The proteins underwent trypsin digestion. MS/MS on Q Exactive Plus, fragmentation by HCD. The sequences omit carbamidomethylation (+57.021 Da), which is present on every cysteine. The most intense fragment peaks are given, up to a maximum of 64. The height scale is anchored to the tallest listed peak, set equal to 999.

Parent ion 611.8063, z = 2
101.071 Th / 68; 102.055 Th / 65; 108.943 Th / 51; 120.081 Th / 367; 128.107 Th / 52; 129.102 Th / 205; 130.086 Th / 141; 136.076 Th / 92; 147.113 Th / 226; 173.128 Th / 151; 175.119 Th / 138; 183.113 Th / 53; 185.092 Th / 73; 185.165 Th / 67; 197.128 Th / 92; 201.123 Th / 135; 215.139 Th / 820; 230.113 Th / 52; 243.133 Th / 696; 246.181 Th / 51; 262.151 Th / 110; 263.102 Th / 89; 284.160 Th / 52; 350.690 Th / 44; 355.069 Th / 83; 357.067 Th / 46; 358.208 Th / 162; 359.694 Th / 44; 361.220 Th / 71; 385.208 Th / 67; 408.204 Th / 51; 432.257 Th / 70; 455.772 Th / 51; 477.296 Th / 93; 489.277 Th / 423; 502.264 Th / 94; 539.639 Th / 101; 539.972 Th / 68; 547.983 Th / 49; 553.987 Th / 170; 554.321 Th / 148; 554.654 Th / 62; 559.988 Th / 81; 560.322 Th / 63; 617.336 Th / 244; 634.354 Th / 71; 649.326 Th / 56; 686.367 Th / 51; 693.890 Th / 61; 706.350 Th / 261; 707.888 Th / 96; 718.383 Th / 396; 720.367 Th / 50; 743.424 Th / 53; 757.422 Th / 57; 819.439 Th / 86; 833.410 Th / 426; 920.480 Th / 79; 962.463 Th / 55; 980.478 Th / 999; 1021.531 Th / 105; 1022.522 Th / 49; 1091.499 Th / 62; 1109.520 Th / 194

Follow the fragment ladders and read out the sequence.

The precursor sits at m/z 611.8063 with charge 2+, so the neutral mass is 1221.598 Da.

y series, read from the C-terminus, beginning at water plus a proton (19.018):
y1 175.119: +156.101 = R
y2 262.151: +87.032 = S
y3 361.220: +99.069 = V
y4 432.257: +71.037 = A
y5 489.277: +57.020 = G
y6 617.336: +128.059 = Q
y7 718.383: +101.047 = T
y8 833.410: +115.027 = D
y9 980.478: +147.068 = F
y10 1109.520: +129.042 = E
Step from the last y ion to MH+: 113.09 = L/I

The matched sequence, IEFDTQGAVSR, has a theoretical mass of 1221.599 Da. Note that the steps do not separate L from I.

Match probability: 99%
Peak identities:
ion	m/z
y9	980.478
a2	215.139
b2	243.133
y8	833.410
y5	489.277
y7	718.383
immonium F	120.081
y6	617.336
y10	1109.520
y1	175.119
y2	262.151
internal FD	263.102
y3	361.220
y4	432.257
immonium Q	101.071
immonium E	102.055
y9-H2O	962.463
internal TQ	230.113
y8-H2O 2+	408.204
y7 2+	359.694
y7-H2O 2+	350.690